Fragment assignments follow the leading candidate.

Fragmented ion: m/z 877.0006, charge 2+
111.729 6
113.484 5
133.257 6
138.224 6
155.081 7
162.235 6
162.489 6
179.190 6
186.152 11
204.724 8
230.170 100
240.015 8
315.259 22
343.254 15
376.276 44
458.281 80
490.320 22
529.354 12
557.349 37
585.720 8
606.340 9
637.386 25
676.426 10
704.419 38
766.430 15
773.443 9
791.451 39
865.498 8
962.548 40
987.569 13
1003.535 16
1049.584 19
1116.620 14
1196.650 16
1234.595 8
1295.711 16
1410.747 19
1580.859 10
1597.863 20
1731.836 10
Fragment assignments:
  376.28 y1 +K(+229.16)
  490.32 y2 +N
  637.39 y3 +F
  766.43 y4 +E
  865.50 y5 +V
  962.55 y6 +P
  1049.58 y7 +S
  1196.65 y8 +F
  1295.71 y9 +V
  1410.75 y10 +D
  343.25 b1 +(+229.16)-I
  458.28 b2 +D
  557.35 b3 +V
  704.42 b4 +F
  791.45 b5 +S
  987.57 b7 +PV
  1116.62 b8 +E
  773.44 b5-18
  315.26 a1
  529.35 a3
  676.43 a4
  230.17 intact tag
Match: (+229.16)-IDVFSPVEFNK(+229.16) [confident, 99%]
Monoisotopic mass: 1751.9864 Da
Precursor mass error: +0.2 ppm
Intensity explained: 80%
Bond coverage: 10 of 10
Protein match: Vacuolar protein sorting-associated protein 51 homolog (VPS51, A0A8C0MUA6)
Location: 685-695
Species: Canis lupus
Precursor neutral mass: 1751.987 Da
Residues whose order the peaks leave open: none

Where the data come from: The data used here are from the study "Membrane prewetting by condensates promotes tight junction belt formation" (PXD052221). Species of origin: Canis lupus familiaris. Recorded for this sample: strain: MDCK-II. Peptides were produced with trypsin as the protease. The spectra were recorded on Orbitrap Fusion Lumos.